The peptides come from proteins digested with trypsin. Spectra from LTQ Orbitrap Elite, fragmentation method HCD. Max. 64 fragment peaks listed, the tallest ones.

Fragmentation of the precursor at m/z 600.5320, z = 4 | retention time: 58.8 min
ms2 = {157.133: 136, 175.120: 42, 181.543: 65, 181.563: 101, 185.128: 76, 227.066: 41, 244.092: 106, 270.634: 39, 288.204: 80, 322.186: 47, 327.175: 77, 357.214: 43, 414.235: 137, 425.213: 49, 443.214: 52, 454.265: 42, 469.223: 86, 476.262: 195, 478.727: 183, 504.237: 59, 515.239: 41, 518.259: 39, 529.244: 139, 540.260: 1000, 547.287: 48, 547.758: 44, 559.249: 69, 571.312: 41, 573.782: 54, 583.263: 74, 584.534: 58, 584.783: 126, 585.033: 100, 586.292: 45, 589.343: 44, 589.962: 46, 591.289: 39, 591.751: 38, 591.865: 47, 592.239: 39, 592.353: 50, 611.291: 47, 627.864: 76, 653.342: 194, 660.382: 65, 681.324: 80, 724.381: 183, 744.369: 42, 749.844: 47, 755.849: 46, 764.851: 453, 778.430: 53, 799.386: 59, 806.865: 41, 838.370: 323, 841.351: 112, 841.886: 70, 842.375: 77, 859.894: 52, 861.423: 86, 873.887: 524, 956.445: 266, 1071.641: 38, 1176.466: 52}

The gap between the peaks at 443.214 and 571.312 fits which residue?
Difference 128.098, in line with lysine (K) (residue mass 128.095).

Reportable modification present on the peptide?
Yes, the peptide has carbamidomethylation on C11, oxidation on M15 and oxidation on M19.

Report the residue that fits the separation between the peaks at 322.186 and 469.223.
They sit 147.037 apart, and that matches methionine (M) with oxidation (residue mass 147.035).

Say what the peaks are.
- a2, 157.133
- y1, 175.120
- b2, 185.128
- y4++, 270.634
- y2, 322.186
- y5++, 327.175
- b4, 443.214
- y3, 469.223
- y4-CH4SO, 476.262
- y4, 540.260
- b15+++, 559.249
- b5, 571.312
- precursor-CH4SO++++, 584.534
- precursor-CH4SO++++ M+1, 584.783
- precursor-CH4SO++++ M+2, 585.033
- y5-CH4SO, 589.343
- y5, 653.342
- y6-CH4SO, 660.382
- y6, 724.381
- b14-H2O++, 755.849
- b14++, 764.851
- b15++, 838.370
- b16++, 873.887

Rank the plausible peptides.
ALEEKPKDPEC[Carbamidomethyl]SSGM[Oxidation]AIAM[Oxidation]FR
Probability: 99%
Also possible: none found

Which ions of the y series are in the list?
y1, y2, y3, y4, y5 and y6.

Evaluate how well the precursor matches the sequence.
Calculation gives m/z 600.5315, hence an error of +0.9 ppm.

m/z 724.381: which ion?
The ion y6 accounts for m/z 724.381: the last 6 residues (AIAMFR), charge 1+.